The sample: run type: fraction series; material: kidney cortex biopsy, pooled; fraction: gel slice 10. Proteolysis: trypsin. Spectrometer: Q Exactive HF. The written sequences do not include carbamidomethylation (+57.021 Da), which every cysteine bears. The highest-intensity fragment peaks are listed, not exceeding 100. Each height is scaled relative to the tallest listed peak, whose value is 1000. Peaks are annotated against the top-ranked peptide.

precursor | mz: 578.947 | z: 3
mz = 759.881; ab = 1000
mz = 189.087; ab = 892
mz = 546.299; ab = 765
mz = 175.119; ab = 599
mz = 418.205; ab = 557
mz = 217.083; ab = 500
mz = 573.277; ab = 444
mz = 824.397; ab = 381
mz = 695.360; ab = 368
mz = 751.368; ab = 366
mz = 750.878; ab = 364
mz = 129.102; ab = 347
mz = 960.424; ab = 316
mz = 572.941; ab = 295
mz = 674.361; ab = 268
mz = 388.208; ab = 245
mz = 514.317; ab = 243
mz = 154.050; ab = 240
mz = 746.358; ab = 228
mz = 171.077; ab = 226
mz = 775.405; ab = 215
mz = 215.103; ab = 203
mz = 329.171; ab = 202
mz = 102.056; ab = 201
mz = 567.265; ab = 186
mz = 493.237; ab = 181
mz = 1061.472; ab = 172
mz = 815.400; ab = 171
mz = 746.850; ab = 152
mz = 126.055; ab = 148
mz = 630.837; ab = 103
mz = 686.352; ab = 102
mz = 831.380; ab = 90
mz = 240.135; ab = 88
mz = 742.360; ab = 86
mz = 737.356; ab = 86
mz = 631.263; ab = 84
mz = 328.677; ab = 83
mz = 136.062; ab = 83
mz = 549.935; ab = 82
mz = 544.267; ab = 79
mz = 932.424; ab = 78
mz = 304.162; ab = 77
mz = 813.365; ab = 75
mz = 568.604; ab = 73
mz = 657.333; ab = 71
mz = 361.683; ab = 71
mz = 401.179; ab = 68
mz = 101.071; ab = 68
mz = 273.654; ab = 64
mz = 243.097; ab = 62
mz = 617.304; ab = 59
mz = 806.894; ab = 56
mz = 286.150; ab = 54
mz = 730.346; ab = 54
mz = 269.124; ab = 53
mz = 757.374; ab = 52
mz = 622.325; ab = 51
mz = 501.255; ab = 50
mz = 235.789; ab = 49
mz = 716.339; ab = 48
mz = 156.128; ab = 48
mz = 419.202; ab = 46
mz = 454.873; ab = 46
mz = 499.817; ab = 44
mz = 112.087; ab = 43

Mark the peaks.
175.119 is y1 +R; 304.162 is y2 +E; 418.205 is y3 +N; 546.299 is y4 +K; 273.654 is y4^2+; 674.361 is y5 +Q; 775.405 is y6 +T; 388.208 is y6^2+; 630.837 is y10^2+; 695.360 is y11^2+ +E; 759.881 is y12^2+ +E; 824.397 is y13^2+ +E; 549.935 is y13^3+; 217.083 is b2 +SE; 631.263 is b5 +EER; 730.346 is b6 +V; 831.380 is b7 +T; 960.424 is b8 +E; 1061.472 is b9 +T; 716.339 is b12^2+ +QKN; 286.150 is y2-H2O; 401.179 is y3-NH3; 657.333 is y5-NH3; 328.677 is y5-H2O^2+; 329.171 is y5-NH3^2+; 544.267 is y9-NH3^2+; 622.325 is y10-NH3^2+; 686.352 is y11-H2O^2+; 750.878 is y12-H2O^2+; 751.368 is y12-NH3^2+; 815.400 is y13-H2O^2+; 813.365 is b7-H2O; 189.087 is a2; 572.941 is precursor-H2O^3+; 573.277 is precursor-NH3^3+; 101.071 is Q immonium; 102.056 is E immonium; 112.087 is R-NH3 immonium

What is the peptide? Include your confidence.
SEEERVTETQKNER (99%)